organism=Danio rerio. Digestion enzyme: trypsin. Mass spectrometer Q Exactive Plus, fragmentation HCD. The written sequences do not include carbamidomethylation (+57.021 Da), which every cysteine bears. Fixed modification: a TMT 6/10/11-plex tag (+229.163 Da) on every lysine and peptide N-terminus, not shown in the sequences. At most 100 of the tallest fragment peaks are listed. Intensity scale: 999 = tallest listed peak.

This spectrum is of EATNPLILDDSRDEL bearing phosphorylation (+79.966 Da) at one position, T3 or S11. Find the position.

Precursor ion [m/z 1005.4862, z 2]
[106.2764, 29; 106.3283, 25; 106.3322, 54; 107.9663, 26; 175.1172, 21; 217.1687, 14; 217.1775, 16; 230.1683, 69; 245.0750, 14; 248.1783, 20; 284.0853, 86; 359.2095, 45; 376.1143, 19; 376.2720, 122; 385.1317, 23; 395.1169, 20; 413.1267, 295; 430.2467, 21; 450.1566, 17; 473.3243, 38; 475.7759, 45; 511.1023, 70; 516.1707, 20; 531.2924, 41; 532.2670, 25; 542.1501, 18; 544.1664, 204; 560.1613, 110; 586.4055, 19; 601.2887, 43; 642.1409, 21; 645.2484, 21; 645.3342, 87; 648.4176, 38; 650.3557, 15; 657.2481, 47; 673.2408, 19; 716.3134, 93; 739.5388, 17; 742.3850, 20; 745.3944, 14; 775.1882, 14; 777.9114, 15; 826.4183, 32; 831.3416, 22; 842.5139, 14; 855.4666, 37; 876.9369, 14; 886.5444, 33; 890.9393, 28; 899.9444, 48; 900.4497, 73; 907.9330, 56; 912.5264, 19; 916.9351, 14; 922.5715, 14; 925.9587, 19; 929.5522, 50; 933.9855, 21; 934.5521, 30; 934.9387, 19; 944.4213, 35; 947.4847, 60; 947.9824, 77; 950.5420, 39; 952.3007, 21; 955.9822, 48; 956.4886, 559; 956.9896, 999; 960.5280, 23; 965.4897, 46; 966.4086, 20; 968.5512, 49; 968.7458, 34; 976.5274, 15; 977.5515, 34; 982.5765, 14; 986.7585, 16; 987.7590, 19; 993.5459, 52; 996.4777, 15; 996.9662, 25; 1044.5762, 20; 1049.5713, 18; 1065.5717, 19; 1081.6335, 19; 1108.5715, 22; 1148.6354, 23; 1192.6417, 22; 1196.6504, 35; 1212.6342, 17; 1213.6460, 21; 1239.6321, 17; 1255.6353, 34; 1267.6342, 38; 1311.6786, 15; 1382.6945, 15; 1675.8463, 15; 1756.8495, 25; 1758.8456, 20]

The site of modification is S11; the peptide is EATNPLILDDS[+79.9663]RDEL. The fragment evidence, b3+ at 531.2924, b4+ at 645.3342 and b7+ at 968.5512, agrees with S11 but not with T3.

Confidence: 0.99
Identified fragments: intact tag = 230.17, b1+ = 359.21, b2+ = 430.25, b3+ = 531.29, y4+ = 532.27, y5-H3PO4+ = 601.29, b4+ = 645.33, y6-H3PO4+ = 716.31, b5+ = 742.39, b13-H3PO4++ = 826.42, y7-H3PO4+ = 831.34, b6+ = 855.47, b14-H3PO4++ = 890.94, y8-H3PO4+ = 944.42, b7-H2O+ = 950.54, precursor-H3PO4++ = 956.49, precursor-H3PO4++ M+1 = 956.99, b7+ = 968.55, precursor-H2O++ = 996.48, precursor-NH3++ = 996.97, b8+ = 1081.63, b9+ = 1196.65, y11-H3PO4+ = 1267.63, b10+ = 1311.68